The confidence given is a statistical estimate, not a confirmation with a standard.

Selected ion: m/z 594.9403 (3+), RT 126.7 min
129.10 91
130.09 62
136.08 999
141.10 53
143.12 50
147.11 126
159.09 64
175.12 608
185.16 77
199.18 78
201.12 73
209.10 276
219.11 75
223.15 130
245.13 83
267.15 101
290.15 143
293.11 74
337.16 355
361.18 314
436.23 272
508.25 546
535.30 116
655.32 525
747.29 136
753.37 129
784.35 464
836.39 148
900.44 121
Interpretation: AHQVVEDGYEFFADR (confidence 99%)
Formula: C80H111N21O26 | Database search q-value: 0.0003 | Precursor neutral mass: 1781.799 Da
Assignments: Imm-Y at 136.08, y_1 at 175.12, b_2 at 209.10, int FA at 219.11, y_2 at 290.15, int YE at 293.11, b_3 at 337.16, y_3 at 361.18, b_4 at 436.23, y_4 at 508.25, b_5 at 535.30, y_5 at 655.32, y_6 at 784.35, b_8 at 836.39

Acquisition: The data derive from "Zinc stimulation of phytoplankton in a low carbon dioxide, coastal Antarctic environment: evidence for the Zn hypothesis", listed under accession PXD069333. Shipboard incubation experiments with natural coastal Antarctic phytoplankton communities tested whether zinc, iron and vitamin B12 limit growth. Seawater was amended with iron, zinc, B12, combinations, or the iron chelator desferrioxamine B, and the biomass was analysed by metaproteomics to detect zinc and iron stress proteins. The sample: organism: marine phytoplankton community (marine metagenome); material: seawater particulate biomass on GFF filter; setting: coastal Antarctic surface ocean, shipboard incubation. The proteins were cleaved with trypsin. The data come from Orbitrap Fusion.